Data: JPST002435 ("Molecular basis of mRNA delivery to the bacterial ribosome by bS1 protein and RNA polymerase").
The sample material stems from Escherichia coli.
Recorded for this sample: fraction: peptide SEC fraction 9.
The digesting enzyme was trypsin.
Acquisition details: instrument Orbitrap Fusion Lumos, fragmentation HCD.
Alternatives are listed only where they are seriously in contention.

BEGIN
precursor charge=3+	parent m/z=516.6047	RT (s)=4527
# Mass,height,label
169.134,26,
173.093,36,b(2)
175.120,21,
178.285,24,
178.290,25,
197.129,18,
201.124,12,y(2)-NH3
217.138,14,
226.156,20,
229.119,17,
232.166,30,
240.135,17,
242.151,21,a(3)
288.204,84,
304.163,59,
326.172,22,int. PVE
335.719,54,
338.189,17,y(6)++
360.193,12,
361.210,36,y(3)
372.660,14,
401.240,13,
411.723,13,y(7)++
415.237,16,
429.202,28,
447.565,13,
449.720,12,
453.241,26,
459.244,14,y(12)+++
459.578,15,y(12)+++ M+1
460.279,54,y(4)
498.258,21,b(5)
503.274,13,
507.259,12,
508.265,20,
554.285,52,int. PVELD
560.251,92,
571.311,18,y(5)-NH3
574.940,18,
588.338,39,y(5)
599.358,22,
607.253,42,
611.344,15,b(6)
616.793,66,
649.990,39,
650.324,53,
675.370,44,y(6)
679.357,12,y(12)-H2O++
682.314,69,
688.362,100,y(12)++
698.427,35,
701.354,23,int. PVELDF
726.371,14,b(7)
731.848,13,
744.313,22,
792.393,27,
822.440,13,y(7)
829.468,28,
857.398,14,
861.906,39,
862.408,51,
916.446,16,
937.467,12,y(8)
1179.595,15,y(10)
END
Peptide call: ATPVELDFSQVE(+14.02)KA
Estimated confidence: 50%
Runners-up: ATPVELDFSQVEK(+14.02)A [40%]
Protein match: Transcription termination/antitermination protein NusG (nusG, P0AFG1)
Residues: 168-181
Taxon: Escherichia coli
Measured neutral mass: 1546.792 Da